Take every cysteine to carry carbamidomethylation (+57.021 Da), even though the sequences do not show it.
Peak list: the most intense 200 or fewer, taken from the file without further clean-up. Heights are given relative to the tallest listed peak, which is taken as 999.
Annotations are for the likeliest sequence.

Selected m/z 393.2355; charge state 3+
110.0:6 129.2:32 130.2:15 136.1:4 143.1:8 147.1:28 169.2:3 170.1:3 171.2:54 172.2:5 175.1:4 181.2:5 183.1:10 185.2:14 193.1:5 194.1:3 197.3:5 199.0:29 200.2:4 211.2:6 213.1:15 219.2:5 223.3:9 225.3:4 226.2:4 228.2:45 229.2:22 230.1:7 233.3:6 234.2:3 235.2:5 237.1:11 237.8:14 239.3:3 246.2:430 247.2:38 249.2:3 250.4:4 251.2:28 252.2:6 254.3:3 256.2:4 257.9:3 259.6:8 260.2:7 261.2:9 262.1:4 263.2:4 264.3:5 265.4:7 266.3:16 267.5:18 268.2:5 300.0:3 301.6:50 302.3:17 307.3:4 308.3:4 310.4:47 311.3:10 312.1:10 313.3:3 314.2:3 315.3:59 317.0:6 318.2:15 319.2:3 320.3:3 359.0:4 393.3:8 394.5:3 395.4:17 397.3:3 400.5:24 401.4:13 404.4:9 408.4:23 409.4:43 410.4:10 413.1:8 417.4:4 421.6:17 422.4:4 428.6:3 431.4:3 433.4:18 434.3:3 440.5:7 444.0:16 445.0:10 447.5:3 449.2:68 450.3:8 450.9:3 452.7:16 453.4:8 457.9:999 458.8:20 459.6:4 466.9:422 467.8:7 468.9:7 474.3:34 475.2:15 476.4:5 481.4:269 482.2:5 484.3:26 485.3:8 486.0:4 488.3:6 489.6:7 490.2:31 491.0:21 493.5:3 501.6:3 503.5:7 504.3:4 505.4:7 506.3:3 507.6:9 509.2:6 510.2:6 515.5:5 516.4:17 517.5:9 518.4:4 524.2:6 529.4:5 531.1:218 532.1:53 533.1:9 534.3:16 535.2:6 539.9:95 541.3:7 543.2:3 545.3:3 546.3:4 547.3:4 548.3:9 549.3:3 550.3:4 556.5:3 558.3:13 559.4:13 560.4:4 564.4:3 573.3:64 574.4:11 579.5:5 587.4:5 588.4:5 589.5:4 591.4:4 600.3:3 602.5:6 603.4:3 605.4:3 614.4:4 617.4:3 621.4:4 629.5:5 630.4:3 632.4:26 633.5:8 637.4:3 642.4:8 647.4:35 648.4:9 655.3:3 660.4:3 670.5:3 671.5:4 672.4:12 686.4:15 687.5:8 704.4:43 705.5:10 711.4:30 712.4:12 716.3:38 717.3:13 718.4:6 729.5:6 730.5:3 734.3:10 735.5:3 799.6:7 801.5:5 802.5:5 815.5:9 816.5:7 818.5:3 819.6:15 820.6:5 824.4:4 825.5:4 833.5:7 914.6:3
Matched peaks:
147.1	y1 +K
246.2	y2 +V
474.3	y4 +ID
632.4	y6 +TG
490.2	y9^2 +HLP
539.9	y10^2 +V
199.0	b2 +VV
449.2	b4 +HL
647.4	b6 +PT
704.4	b7 +G
409.4	b8^2 +I
466.9	b9^2 +D
129.2	y1-H2O
228.2	y2-H2O
481.4	y9-H2O^2
531.1	y10-H2O^2
315.3	b6-H2O^2
457.9	b9-H2O^2
171.2	a2
450.3	b4 iso1
475.2	y4 iso1
633.5	y6 iso1
648.4	b6 iso1
705.5	b7 iso1
Rank 1: VVHLPTGIDVK [moderate] or VVHIPTGIDVK [very low]
Mass alone cannot separate the I and L versions.
Precursor neutral mass: 1176.685 Da

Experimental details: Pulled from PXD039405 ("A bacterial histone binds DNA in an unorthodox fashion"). Recorded for this sample: organism: Bdellovibrio bacteriovorus; material: cells; extract: sucrose gradient top fraction (soluble cytosolic proteins); method: LTQ Orbitrap Velos, CID, 120 min stepped gradient. The protease used was trypsin. Tandem mass spectra were obtained by CID. Low-resolution MS/MS; allow 0.5 m/z on fragment masses.